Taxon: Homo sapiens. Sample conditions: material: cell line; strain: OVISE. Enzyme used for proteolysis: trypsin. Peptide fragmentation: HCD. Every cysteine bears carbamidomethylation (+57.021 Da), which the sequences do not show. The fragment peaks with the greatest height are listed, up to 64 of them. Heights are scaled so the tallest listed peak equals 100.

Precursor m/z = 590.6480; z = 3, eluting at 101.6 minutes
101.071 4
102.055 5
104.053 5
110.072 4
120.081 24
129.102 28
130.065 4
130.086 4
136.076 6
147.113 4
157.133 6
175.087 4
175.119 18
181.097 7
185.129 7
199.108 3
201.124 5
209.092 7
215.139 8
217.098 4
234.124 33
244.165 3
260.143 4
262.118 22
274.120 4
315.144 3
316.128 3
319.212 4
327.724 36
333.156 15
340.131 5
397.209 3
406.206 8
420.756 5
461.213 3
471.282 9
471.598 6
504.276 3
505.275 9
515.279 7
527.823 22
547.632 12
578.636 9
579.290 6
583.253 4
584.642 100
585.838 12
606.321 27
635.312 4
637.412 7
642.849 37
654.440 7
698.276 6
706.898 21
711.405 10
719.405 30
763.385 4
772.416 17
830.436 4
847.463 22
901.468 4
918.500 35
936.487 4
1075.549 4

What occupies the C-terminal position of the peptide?
Arginine, i.e. R.

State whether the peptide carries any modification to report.
None to report.

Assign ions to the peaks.
- 175.119: y1+
- 654.440: y5+
- 327.724: y5++
- 420.756: y7++
- 471.282: y8++
- 527.823: y9++
- 642.849: y11++
- 706.898: y12++
- 471.598: y12+++
- 772.416: y13++
- 515.279: y13+++
- 547.632: y14+++
- 637.412: y5-NH3+
- 319.212: y5-NH3++
- 209.092: b2-H2O+
- 340.131: b3-H2O+
- 583.253: b5-H2O+
- 698.276: b6-H2O+
- 102.055: a1+
- 199.108: a2+
- 584.642: p-H2O+++
- 215.139: internal IT
- 260.143: internal MK
- 397.209: internal GEPL
- 104.053: immonium M

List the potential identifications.
EPMKDDITGEPLIRR
Confidence: near certain, 99%